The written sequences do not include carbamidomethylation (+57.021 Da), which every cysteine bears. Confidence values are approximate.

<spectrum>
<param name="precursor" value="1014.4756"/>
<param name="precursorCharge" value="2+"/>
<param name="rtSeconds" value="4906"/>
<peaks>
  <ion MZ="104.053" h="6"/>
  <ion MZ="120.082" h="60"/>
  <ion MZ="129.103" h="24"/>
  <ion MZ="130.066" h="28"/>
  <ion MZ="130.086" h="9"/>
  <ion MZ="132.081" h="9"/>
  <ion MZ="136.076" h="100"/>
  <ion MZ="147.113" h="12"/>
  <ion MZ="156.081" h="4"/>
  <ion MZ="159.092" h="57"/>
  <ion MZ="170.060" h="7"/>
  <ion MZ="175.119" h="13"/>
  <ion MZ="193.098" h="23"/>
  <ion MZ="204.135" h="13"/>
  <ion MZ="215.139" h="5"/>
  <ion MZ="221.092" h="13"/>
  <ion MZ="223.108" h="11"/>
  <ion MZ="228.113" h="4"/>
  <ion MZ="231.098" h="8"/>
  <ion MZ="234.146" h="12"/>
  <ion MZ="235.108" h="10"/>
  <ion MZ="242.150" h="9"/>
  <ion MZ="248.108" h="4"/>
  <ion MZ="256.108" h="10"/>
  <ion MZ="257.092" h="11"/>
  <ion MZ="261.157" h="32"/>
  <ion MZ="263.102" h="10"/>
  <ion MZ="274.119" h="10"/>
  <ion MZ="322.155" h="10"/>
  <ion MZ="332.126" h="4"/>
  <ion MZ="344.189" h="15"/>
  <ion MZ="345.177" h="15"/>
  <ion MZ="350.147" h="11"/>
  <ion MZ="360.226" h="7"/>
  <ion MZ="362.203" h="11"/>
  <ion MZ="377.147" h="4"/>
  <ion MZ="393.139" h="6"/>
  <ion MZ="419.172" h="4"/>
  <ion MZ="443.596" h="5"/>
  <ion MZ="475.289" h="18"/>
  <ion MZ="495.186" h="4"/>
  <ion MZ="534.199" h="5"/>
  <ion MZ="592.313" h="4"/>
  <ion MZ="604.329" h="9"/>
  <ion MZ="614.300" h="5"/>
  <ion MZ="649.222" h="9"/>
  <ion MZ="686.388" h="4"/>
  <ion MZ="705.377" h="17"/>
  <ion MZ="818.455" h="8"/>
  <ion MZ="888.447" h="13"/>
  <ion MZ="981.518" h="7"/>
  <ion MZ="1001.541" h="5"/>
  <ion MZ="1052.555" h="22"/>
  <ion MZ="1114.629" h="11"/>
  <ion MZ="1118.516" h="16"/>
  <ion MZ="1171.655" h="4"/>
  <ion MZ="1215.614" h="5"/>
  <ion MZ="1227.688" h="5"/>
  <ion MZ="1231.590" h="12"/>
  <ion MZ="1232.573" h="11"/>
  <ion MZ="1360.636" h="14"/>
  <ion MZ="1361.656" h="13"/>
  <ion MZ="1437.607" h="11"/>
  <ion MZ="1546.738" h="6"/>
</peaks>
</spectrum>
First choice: WSYNDFYAYLTELQSK
Posterior probability: 99%
Competing matches: none in contention
Modified residues: none; Molecular formula: C96H130N20O29; Error: +2.7 ppm; Observed mass: 2026.937 Da; Residues the ladder does not order: W1-S2, Y3-F6
What each peak is:
147.113 y1+
234.146 y2+
362.203 y3+
475.289 y4+
604.329 y5+
705.377 y6+
818.455 y7+
981.518 y8+
1052.555 y9+
1215.614 y10+
274.119 b2+
129.103 y1-H2O+
130.086 y1-NH3+
344.189 y3-H2O+
345.177 y3-NH3+
256.108 b2-H2O+
419.172 b3-H2O+
534.199 b4-NH3+
649.222 b5-NH3+
215.139 internal LT
231.098 internal TE
235.108 internal YA
242.150 internal LQ
263.102 internal DF
377.147 internal NDF
393.139 internal YND
120.082 immonium F
136.076 immonium Y
159.092 immonium W

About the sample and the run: The sample: material: cell pellet. The proteins had been digested by trypsin. The instrument used was Q Exactive.